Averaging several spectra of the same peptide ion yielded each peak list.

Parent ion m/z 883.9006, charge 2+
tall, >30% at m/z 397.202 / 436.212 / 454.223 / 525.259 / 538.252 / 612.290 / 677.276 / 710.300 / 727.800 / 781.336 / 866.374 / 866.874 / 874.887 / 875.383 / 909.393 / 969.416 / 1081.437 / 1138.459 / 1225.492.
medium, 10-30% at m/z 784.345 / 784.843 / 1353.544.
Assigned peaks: 538.252 = y4 | 710.300 = y6 | 781.336 = y7 | 909.393 = y9 | 1081.437 = y11 | 1138.459 = y12 | 1225.492 = y13 | 1353.544 = y15 | 677.276 = y15++ | 727.800 = y16++ | 784.345 = y17++ | 397.202 = b4-NH3 | 454.223 = b5-NH3 | 525.259 = b6-NH3 | 612.290 = b7-NH3 | 969.416 = b12-NH3 | 874.887 = precursor-H2O++ | 784.843 = y17++ M+1 | 875.383 = precursor-H2O++ M+1
ID: QAITGASGGDGAAGDSFER
Reliability: near certain, 99%
Modifications: none | Calculated mass: 1765.7867 Da | Share of listed intensity explained: 87% | Order not shown by the fragments: Q1-A2, G5-A6, G9-D10, G11-A12, G14-D15, S16-R19

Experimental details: The analysed material came from Zea mays. Fragmentation mode: CID.